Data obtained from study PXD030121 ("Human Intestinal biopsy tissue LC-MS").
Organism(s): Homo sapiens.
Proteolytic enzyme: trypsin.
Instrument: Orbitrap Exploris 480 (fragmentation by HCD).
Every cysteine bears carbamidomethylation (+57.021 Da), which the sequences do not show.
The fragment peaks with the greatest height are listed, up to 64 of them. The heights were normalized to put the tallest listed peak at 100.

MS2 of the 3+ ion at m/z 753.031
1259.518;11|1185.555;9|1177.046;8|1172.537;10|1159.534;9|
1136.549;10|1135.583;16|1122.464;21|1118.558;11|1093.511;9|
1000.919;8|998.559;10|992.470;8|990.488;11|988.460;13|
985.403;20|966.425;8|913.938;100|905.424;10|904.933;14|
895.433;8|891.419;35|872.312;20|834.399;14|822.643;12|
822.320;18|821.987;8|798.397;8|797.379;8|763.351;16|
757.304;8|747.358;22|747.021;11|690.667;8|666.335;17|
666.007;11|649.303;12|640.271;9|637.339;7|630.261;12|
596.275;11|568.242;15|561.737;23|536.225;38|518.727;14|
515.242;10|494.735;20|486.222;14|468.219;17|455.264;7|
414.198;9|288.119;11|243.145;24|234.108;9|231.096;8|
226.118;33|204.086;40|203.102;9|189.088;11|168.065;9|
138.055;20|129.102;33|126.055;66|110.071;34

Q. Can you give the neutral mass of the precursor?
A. Neutral mass: 2256.071 Da; formula: (m/z − 1.00728) × 3.

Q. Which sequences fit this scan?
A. TSNKPLMIIHHLDECPHSQ - very strong

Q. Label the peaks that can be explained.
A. y15++ at 913.938; immonium H at 110.071; y9++ at 561.737; precursor-NH3+++ at 747.358; y9 at 1122.464; y8 at 985.403; y7 at 872.312; y4 at 468.219; y15-H2O++ at 904.933; y10++ at 630.261; b2 at 189.088; precursor-H2O+++ at 747.021; y10 at 1259.518; b9 at 998.559; y15-NH3++ at 905.424; y2 at 234.108; b4-NH3 at 414.198; y6 at 757.304; b15++ at 895.433; int(PLMI) at 455.264